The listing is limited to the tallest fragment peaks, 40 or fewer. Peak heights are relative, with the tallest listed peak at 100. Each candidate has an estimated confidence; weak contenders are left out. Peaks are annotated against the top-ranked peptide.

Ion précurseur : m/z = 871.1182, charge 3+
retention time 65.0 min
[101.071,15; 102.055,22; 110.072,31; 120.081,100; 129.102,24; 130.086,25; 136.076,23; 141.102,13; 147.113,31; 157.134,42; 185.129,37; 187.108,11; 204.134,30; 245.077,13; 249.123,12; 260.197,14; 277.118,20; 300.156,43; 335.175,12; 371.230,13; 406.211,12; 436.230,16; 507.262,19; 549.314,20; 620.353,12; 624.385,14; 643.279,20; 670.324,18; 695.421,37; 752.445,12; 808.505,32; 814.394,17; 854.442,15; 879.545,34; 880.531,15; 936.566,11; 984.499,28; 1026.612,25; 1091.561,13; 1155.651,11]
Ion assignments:
m/z 147.113: y1
m/z 260.197: y2
m/z 624.385: y5
m/z 695.421: y6
m/z 808.505: y7
m/z 879.545: y8
m/z 1026.612: y9
m/z 1155.651: y10
m/z 185.129: b2
m/z 300.156: b3
m/z 814.394: b7
m/z 984.499: b9
m/z 129.102: y1-H2O
m/z 130.086: y1-NH3
m/z 157.134: a2
m/z 245.077: internal-DE
m/z 249.123: internal-EF-CO
m/z 277.118: internal-EF
m/z 436.230: internal-LANH
m/z 102.055: imm. E
m/z 110.072: imm. H
m/z 120.081: imm. F
Candidate sequences:
- LADVDK[+57.0215]DGLLDDEEFALANHLIK	30%
- LADVD[+57.0215]KDGLLDDEEFALANHLIK	20%
- LADVDKD[+57.0215]GLLDDEEFALANHLIK	20%
Neutral mass: 2610.333 Da

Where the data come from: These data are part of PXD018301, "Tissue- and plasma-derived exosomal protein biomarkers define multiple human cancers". The study covers Homo sapiens and Mus musculus. Conditions of this sample: strain: 4T1 (breast cancer cell line); material: exosomes from cell culture supernatant; extract: sequential ultracentrifugation, tryptic digest. The protein sample was treated with trypsin for digestion. Fragmentation method: HCD.